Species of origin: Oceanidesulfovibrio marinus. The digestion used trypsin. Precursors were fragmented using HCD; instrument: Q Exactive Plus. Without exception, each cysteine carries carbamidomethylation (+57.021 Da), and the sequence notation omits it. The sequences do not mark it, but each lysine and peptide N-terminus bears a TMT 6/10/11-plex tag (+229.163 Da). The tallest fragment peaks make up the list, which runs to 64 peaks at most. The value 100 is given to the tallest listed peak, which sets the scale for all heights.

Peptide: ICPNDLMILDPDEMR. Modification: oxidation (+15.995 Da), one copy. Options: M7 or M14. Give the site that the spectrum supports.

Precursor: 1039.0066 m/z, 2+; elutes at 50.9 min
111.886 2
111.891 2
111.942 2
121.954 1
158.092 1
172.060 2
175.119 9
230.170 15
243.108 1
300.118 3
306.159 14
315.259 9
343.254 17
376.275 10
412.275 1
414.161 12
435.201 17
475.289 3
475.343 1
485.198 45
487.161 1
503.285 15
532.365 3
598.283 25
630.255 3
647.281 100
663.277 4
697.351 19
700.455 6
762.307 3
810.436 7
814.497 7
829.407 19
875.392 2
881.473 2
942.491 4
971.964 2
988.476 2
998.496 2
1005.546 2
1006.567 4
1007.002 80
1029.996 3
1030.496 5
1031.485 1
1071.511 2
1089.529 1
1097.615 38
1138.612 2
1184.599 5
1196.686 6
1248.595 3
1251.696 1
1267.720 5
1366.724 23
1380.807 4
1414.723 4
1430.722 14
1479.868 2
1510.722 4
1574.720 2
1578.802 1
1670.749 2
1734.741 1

M7 carries the modification: ICPNDLM[Oxidation]ILDPDEMR. ion(s): y3 at 435.201, y5 at 647.281 and b10 at 1430.722 | fits: M7 | does not fit: M14.

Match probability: 99%
Assigned peaks:
y1-NH3	158.092
y1	175.119
tag ion	230.170
y2	306.159
a1	315.259
b1	343.254
y3	435.201
a2	475.289
int. CPND	487.161
b2	503.285
y5-NH3	630.255
y5	647.281
b4-NH3	697.351
y6	762.307
b5	829.407
y7	875.392
b6	942.491
y8	988.476
parent-CH4SO++	1007.002
parent-H2O++	1029.996
parent-NH3++	1030.496
b7-H2O	1071.511
b7	1089.529
b8-CH4SO	1138.612
b8-H2O	1184.599
y10	1248.595
b9-CH4SO	1251.696
b10-CH4SO	1366.724
b10	1430.722
y13-CH4SO	1510.722
y13	1574.720
b12-CH4SO	1578.802
y14-CH4SO	1670.749
y14	1734.741